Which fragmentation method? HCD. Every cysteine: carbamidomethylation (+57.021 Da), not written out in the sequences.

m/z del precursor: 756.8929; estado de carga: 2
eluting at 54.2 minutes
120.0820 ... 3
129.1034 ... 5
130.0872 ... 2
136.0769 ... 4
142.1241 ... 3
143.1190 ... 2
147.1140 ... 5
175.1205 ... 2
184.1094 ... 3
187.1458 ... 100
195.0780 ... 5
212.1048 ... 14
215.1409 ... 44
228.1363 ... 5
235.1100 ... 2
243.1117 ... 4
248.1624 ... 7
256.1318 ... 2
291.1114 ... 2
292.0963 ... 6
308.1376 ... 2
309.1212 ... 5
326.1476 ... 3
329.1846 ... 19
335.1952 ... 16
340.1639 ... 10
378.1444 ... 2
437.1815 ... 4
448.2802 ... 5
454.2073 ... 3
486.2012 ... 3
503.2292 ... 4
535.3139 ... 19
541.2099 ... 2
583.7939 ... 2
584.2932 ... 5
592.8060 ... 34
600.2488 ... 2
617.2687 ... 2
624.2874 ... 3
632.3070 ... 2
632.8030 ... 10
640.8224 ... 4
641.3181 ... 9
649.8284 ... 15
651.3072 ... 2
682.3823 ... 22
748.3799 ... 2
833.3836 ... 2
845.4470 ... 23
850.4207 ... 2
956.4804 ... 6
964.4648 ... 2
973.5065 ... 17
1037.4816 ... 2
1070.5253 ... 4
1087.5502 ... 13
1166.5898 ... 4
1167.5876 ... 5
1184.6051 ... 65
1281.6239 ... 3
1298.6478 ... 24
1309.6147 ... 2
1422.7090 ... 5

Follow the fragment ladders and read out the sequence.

The precursor appears at m/z 756.8929 with charge 2+; its neutral mass is 1511.771 Da.

y ladder, read from the C-terminal end, beginning with water plus a proton (19.018):
y1 147.1140: +128.0962 = K
y2 248.1624: +101.0484 = T
y3 335.1952: +87.0328 = S
y4 448.2802: +113.0850 = L/I
y5 535.3139: +87.0337 = S
y6 682.3823: +147.0684 = F
y7 845.4470: +163.0647 = Y
y8 973.5065: +128.0595 = Q
y9 1087.5502: +114.0437 = N
y10 1184.6051: +97.0549 = P
y11 1298.6478: +114.0427 = N
Delta (MH+ - last y): 214.13 = tentatively L/I + T, order unknown

b ladder, starting at 1.007 for a proton, read from the N-terminus:
b2 215.1409: +214.1336 = tentatively L/I + T, order unknown
b3 329.1846: +114.0437 = N

From these steps alone: <gap 214.1336>NPNQYFSLSTK. I and L are not distinguished.

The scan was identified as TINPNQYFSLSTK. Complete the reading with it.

214.1336: TI, 214.132 by calculation
Its calculated mass is 1511.762 Da, and the precursor gives 1511.771.

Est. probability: 99%
Matched peaks:
mz,ion
147.11,y_1+ +K
248.16,y_2+ +T
335.20,y_3+ +S
448.28,y_4+ +L
535.31,y_5+ +S
682.38,y_6+ +F
845.45,y_7+ +Y
973.51,y_8+ +Q
1087.55,y_9+ +N
1184.61,y_10+ +P
592.81,y_10++
1298.65,y_11+ +N
649.83,y_11++
215.14,b_2+ +TI
329.18,b_3+ +N
129.10,y_1-H2O+
130.09,y_1-NH3+
956.48,y_8-NH3+
1070.53,y_9-NH3+
1166.59,y_10-H2O+
1167.59,y_10-NH3+
584.29,y_10-NH3++
1281.62,y_11-NH3+
640.82,y_11-H2O++
641.32,y_11-NH3++
187.15,a_2+
748.38,precursor-NH3++
184.11,internal-NP-CO
212.10,internal-NP
228.14,internal-IN
235.11,internal-FS
243.11,internal-NQ
326.15,internal-NPN
340.16,internal-PNQ
454.21,internal-NPNQ
503.23,internal-PNQY
120.08,imm(F)
136.08,imm(Y)